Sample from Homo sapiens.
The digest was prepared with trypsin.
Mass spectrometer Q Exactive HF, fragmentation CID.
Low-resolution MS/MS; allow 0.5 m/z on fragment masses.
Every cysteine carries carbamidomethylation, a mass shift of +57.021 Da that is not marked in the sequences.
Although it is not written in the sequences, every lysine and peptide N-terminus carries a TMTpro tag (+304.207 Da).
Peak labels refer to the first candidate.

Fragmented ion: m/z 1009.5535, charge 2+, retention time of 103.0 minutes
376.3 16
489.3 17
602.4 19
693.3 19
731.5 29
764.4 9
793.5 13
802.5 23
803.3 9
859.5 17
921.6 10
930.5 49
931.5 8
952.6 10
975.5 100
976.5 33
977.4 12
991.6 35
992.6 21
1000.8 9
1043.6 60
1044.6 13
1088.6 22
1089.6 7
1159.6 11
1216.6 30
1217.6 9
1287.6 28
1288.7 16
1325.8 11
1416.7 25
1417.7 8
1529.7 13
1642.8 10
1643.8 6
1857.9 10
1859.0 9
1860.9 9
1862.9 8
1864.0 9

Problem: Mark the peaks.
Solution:
975.5 y9
1043.6 b8
930.5 b7
976.5 y9 isotope
1216.6 y12
731.5 b4
1287.6 y13
1416.7 y14
802.5 b5
1088.6 y10
693.3 y6
602.4 b3
859.5 b6
489.3 b2
376.3 b1
1288.7 y13 isotope
1529.7 y15
1044.6 b8 isotope
1325.8 b11
1159.6 y11
1642.8 y16
1217.6 y12 isotope
803.3 b5 isotope
1000.8 prec-H2O++
764.4 y7
1417.7 y14 isotope
931.5 b7 isotope
1089.6 y10 isotope
1643.8 y16 isotope

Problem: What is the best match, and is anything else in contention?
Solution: ALLEAGALPNAPNSYGR 99%

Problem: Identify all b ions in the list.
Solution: b1, b2, b3, b4, b5, b6, b7, b8 and b11.